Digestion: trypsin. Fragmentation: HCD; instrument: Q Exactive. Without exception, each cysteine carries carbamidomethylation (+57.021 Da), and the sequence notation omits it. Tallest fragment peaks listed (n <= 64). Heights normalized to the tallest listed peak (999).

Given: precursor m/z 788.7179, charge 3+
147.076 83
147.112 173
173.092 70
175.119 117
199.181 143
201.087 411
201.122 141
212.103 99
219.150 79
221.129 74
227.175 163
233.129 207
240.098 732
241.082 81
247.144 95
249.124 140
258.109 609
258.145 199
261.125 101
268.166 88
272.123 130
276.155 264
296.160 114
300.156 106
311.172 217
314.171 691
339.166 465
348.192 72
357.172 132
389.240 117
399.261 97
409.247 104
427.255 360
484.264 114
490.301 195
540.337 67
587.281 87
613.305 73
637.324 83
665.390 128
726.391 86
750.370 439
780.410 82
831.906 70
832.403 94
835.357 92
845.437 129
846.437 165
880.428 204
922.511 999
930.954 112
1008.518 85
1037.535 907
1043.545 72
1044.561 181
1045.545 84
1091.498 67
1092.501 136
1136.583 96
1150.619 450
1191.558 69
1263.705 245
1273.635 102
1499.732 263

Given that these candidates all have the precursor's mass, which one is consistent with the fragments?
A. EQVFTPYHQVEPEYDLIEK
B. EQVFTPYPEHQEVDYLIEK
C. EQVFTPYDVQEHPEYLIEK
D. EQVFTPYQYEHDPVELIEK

Final answer: B, EQVFTPYPEHQEVDYLIEK. The matched b and y ions number 11 for A, 17 for B, 11 for C and 10 for D.

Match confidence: 99%
Peaks accounted for:
147.11 → y1
240.10 → b2-H2O
241.08 → b2-NH3
258.11 → b2
258.15 → y2-H2O
276.16 → y2
339.17 → b3-H2O
348.19 → VFT internal
357.17 → b3
389.24 → y3
587.28 → b5-H2O
637.32 → y10 2+
665.39 → y5
750.37 → y12 2+
780.41 → y6
831.91 → y13 2+
832.40 → y13 2+ 13C
880.43 → y14 2+
930.95 → y15 2+
1008.52 → y8
1091.50 → b9
1136.58 → y9
1273.64 → y10
1499.73 → y12